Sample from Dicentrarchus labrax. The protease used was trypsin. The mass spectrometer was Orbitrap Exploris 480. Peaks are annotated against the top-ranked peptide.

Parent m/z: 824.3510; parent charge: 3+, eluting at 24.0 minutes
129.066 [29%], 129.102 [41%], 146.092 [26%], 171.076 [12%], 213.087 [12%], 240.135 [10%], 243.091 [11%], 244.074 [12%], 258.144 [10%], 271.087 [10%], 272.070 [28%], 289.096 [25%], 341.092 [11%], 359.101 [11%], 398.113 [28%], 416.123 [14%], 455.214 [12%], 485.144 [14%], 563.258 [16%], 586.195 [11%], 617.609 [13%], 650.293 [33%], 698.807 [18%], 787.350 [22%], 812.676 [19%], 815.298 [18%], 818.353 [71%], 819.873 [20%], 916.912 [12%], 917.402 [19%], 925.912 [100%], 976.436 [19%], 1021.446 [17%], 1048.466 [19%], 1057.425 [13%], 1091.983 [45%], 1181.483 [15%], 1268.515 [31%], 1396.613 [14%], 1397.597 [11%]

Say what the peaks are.
ion	m/z
y4	563.258
y5 +S	650.293
y6 +H	787.350
y8 +SF	1021.446
y9 +C(cam)	1181.483
y10 +S	1268.515
y11 +K	1396.613
y11 2+	698.807
y13 2+ +LE	819.873
y15 2+ +PD	925.912
y16 2+ +T	976.436
y18 2+ +GS	1048.466
y19 2+ +S	1091.983
b2 +QC(cam)	289.096
y1-H2O	129.102
y2-NH3	258.144
y7-NH3	917.402
y15-H2O 2+	916.912
b2-H2O	271.087
b2-NH3	272.070
b3-NH3	359.101
b4-NH3	416.123
b8-H2O	815.298
b10-H2O	1057.425
precursor-H2O 3+	818.353
internal PD	213.087
internal PDLE	455.214

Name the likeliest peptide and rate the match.
QC(cam)SGSTPDLEKSC(cam)SFHSC(cam)QQK
Assignment confidence: very high

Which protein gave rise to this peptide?
Serotransferrin (C3TVB1), residues 670 to 690; it is shared, with other genes numbering 5.